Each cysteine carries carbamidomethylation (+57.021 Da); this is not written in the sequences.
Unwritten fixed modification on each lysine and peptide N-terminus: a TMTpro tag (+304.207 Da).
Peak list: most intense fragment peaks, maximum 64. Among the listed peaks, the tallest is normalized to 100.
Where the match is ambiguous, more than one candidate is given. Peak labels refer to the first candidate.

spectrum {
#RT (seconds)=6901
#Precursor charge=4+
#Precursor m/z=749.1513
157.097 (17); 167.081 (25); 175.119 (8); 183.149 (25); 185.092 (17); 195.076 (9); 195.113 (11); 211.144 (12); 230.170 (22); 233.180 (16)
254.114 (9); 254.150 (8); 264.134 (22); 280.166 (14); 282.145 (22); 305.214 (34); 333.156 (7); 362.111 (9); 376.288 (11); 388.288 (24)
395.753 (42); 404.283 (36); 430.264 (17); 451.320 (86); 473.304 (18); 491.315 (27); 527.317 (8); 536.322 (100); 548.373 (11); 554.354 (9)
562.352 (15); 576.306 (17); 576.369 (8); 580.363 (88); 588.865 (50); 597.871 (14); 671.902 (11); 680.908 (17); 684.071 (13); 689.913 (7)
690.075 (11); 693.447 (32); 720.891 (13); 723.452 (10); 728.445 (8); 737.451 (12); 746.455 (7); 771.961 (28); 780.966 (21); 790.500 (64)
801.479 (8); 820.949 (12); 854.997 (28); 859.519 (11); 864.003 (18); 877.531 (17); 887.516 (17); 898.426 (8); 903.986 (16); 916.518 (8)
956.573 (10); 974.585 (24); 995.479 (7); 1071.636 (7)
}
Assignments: {"451.320": "y(1)", "580.363": "y(2)", "693.447": "y(3)", "790.500": "y(4)", "395.753": "y(4)++", "877.531": "y(5)", "974.585": "y(6)", "1071.636": "y(7)", "536.322": "y(7)++", "404.283": "b(1)", "491.315": "b(2)", "554.354": "b(5)++", "562.352": "y(2)-H2O", "859.519": "y(5)-H2O", "430.264": "y(5)-H2O++", "956.573": "y(6)-H2O", "527.317": "y(7)-H2O++", "473.304": "b(2)-H2O", "588.865": "b(6)-H3PO4++", "680.908": "b(8)-H3PO4++", "720.891": "b(8)-H2O++", "737.451": "b(9)-H3PO4++", "780.966": "b(10)-H3PO4++", "820.949": "b(10)-H2O++", "376.288": "a(1)", "157.097": "int(SP-CO)", "167.081": "int(SP-H2O)", "183.149": "int(PL-CO)", "185.092": "int(SP)", "195.113": "int(PP)", "211.144": "int(PL)", "264.134": "int(PPS-H2O)", "282.145": "int(PPS)", "362.111": "int(PS(+79.97)P)", "305.214": "tag ion"}
Sequence: VSPSKS(+79.97)PSLSPS(+79.97)PPSPLEK [very low, 35%] or VSPSKS(+79.97)PSLS(+79.97)PSPPSPLEK [very low, 35%] or VSPSKSPSLS(+79.97)PS(+79.97)PPSPLEK [very low, 15%] or VSPSKSPS(+79.97)LSPS(+79.97)PPSPLEK [very low, 5%]
The fragments leave the site open.
Protein: Microtubule-associated protein 1B (MAP1B, P46821); Location: 1251-1269; Organism: Homo sapiens; Observed mass: 2992.576 Da

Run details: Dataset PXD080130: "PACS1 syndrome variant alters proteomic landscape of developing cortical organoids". The sample was sourced from Homo sapiens. Conditions of this sample: material: cortical organoids. Digestion: trypsin. Fragment spectra were generated by HCD and measured on Orbitrap Fusion Lumos.